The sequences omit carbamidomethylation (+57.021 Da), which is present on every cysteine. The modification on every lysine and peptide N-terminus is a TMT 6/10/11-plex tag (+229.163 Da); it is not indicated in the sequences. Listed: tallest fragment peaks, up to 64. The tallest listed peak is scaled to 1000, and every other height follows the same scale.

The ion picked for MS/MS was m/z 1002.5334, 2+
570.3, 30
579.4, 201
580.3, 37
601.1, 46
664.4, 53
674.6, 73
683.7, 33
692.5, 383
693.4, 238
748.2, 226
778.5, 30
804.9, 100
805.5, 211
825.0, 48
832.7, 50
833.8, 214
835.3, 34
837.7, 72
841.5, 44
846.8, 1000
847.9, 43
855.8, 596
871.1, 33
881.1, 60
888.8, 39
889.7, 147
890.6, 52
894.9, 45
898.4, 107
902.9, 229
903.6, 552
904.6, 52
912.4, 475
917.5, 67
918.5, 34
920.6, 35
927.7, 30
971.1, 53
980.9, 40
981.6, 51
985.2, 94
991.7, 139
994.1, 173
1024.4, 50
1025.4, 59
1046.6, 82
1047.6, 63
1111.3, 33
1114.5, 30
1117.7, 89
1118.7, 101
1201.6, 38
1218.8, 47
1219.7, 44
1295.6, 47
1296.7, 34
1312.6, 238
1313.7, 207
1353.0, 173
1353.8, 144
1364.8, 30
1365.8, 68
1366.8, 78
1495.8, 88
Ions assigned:
y11 1312.6
b3 +VLH 579.4
b4 +I 692.5
b6 +PQ 917.5
b7 +E 1046.6
b8 +A 1117.7
b9 +T 1218.8
b10 +F 1365.8
b11²⁺ +E 748.2
b12²⁺ +N 804.9
b13²⁺ +T 855.8
b14²⁺ +L 912.4
y11-NH3 1295.6
b9-NH3 1201.6
a4 664.4
a6 889.7
b3 M+1 580.3
b6 M+1 918.5
b7 M+1 1047.6
b9 M+1 1219.7
y11-NH3 M+1 1296.7
y11 M+1 1313.7
Call: VLHIPQEATFENTLY (confident, 99%)
Elemental formula: C90[13C]4H143N20[15N]O27
Bonds covered: 11 of 14
Taxon: Rattus norvegicus
Precursor neutral mass: 2003.052 Da
Termini: one end was not made by the enzyme
Residues whose order the peaks leave open: V1-H3, P5-Q6

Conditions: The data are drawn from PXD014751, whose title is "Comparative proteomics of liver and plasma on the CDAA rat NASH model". Species sampled: Rattus norvegicus. Experimental condition: strain: Han Wistar (RjHan:WI); time: 12 weeks on diet; diet: CDAA and CSAA animals mixed in one TMT plex. The proteins were cleaved with trypsin. Fragmentation: CID; instrument: Orbitrap Fusion Lumos. Fragments were measured at unit resolution, so match them within 0.5 m/z.